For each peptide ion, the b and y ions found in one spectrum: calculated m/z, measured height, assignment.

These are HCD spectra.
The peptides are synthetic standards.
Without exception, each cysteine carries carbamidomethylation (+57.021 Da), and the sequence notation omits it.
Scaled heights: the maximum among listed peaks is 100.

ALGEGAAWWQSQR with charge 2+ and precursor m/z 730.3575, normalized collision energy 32
890.4268[100] (y6)
961.4639[95] (y7)
704.3475[87] (y5)
1089.5225[77] (y9)
1275.5865[61] (y11)
518.2681[34] (y4)
185.1284[33] (b2)
390.2096[32] (y3)
175.1190[29] (y1)
242.1499[28] (b3)
1032.5010[24] (y8)
481.2356[12] (y7^2)
1218.5651[11] (y10)
303.1775[9] (y2)
499.2511[8] (b6)
371.1925[6] (b4)
570.2882[6] (b7)
428.2140[4] (b5)
445.7170[4] (y6^2)
756.3675[4] (b8)

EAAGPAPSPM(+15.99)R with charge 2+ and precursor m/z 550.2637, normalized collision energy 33
603.2919[100] (y5)
771.3818[29] (y7)
386.1945[22] (y7^2)
302.1496[20] (y5^2)
828.4033[17] (y8)
201.0870[16] (b2)
414.7053[11] (y8^2)
674.3290[11] (y6)
899.4404[8] (y9)
419.2071[7] (y3)
272.1241[5] (b3)
506.2391[5] (y4)
329.1456[3] (b4)
450.2238[3] (y9^2)
175.1190[2] (y1)
337.6682[2] (y6^2)
497.2354[2] (b6)
426.1983[1] (b5)

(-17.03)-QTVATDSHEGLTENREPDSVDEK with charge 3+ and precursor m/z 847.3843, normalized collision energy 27
1132.9988[100] (b21^2)
276.1554[53] (y2)
1028.9563[50] (y18^2)
1079.4802[43] (y19^2)
971.4429[42] (y17^2)
794.8761[31] (y14^2)
1197.5200[28] (b22^2)
859.3974[26] (y15^2)
982.4351[26] (b18^2)
1114.9988[26] (y20^2)
927.9269[25] (y16^2)
383.1925[24] (b4)
577.2828[22] (y5)
147.1128[21] (y1)
594.7782[21] (y10^2)
312.1554[18] (b3)
952.4007[14] (b9)
391.1823[12] (y3)
484.2402[12] (b5)
686.2991[12] (b7)
876.3952[12] (b16^2)
1075.4852[12] (b20^2)
709.8234[11] (y12^2)
823.3581[10] (b8)
1025.9510[10] (b19^2)
789.3625[7] (y7)
659.2995[5] (y11^2)

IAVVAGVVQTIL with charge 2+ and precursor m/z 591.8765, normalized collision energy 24
938.5670[100] (b10)
132.1019[90] (y1)
185.1284[73] (b2)
245.1860[73] (y2)
610.3923[63] (b7)
284.1969[47] (b3)
454.3024[38] (b5)
573.3607[33] (y5)
383.2653[30] (b4)
511.3239[28] (b6)
709.4607[23] (b8)
1051.6510[18] (b11)
346.2336[12] (y3)
474.2922[12] (y4)
837.5193[12] (b9)
899.5560[10] (y9)
729.4505[8] (y7)

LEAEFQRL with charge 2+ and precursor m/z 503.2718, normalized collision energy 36
763.4097[100] (y6)
563.3300[34] (y4)
243.1339[33] (b2)
892.4523[31] (y7)
692.3726[22] (y5)
416.2616[8] (y3)
874.4418[8] (b7)
288.2030[6] (y2)
314.1711[5] (b3)
382.2085[2] (y6^2)

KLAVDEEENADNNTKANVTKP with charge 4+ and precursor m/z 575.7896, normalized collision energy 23
693.8522[100] (y13^2)
601.3122[85] (y11^2)
636.8307[82] (y12^2)
785.4039[45] (b7)
656.3614[40] (b6)
758.3735[37] (y14^2)
412.2918[32] (b4)
543.7988[30] (y10^2)
527.3188[28] (b5)
462.9039[19] (y13^3)
550.2669[15] (b10^2)
514.7484[13] (b9^2)
116.0706[12] (y1)
313.2234[12] (b3)
424.8896[10] (y12^3)
393.2056[9] (b7^2)
457.7269[9] (b8^2)
486.7773[9] (y9^2)
505.9181[9] (y14^3)
1028.4895[8] (b9)
328.6843[7] (b6^2)
242.1863[6] (b2)
244.1656[5] (y2)
345.2133[5] (y3)
548.9323[5] (y15^3)
607.7804[4] (b11^2)
401.2106[3] (y11^3)
429.7558[3] (y8^2)
629.3617[3] (y6)

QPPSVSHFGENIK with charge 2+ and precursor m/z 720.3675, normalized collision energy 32
1214.6165[100] (y11)
931.4632[62] (y8)
607.8118[40] (y11^2)
707.3723[37] (y6)
147.1128[35] (y1)
560.3038[32] (y5)
844.4312[28] (y7)
656.3383[27] (y12^2)
260.1969[15] (y2)
374.2398[13] (y3)
1117.5636[12] (y10)
1030.5316[10] (y9)
226.1186[6] (b2)
466.2352[6] (y8^2)
422.7192[5] (y7^2)
503.2824[5] (y4)
515.7695[5] (y9^2)
559.2855[5] (y10^2)
323.1714[2] (b3)
647.3148[2] (b12^2)
1066.4952[2] (b10)

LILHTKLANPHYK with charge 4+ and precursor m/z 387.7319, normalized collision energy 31
147.1128[100] (y1)
403.5560[94] (y10^3)
544.2878[84] (y4)
604.8304[63] (y10^2)
441.2507[59] (y11^3)
310.1761[57] (y2)
842.4519[41] (y7)
536.3009[40] (y9^2)
729.3679[40] (y6)
272.6476[39] (y4^2)
447.2350[39] (y3)
661.3724[31] (y11^2)
227.1754[29] (b2)
970.5469[18] (y8)
551.3426[15] (b10^2)
658.3307[15] (y5)
485.7771[14] (y8^2)
1071.5946[10] (y9)
478.9454[6] (y12^3)
421.7296[5] (y7^2)

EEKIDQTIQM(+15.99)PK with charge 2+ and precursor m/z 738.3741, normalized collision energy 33
976.4768[100] (y8)
244.1656[79] (y2)
609.3315[54] (y10^2)
1089.5609[45] (y9)
500.2715[42] (b4)
733.3913[32] (y6)
391.2010[31] (y3)
861.4499[30] (y7)
519.2595[25] (y4)
632.3436[22] (y5)
387.1874[16] (b3)
615.2985[16] (b5)
844.4047[16] (b7)
673.8528[12] (y11^2)
147.1128[10] (y1)
259.0925[9] (b2)
957.4888[7] (b8)
1217.6559[7] (y10)
743.3570[5] (b6)
1085.5474[5] (b9)
1232.5828[4] (b10)

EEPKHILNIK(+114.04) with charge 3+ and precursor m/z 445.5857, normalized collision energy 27
261.1557[100] (y1)
538.8324[76] (y8^2)
537.8007[75] (b9^2)
259.0925[71] (b2)
374.2398[46] (y2)
481.2587[25] (b8^2)
621.2991[22] (b5)
488.2827[20] (y3)
734.3832[19] (b6)
367.6952[11] (b6^2)
601.3668[10] (y4)
424.2372[8] (b7^2)
961.5101[7] (b8)

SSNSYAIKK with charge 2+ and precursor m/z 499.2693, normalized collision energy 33
709.4243[100] (y6)
147.1128[94] (y1)
823.4672[92] (y7)
275.2078[74] (y2)
175.0713[63] (b2)
622.3923[55] (y5)
459.3289[38] (y4)
455.7533[31] (y8^2)
388.2918[27] (y3)
412.2372[21] (y7^2)
910.4993[17] (y8)
355.2158[10] (y6^2)
376.1463[9] (b4)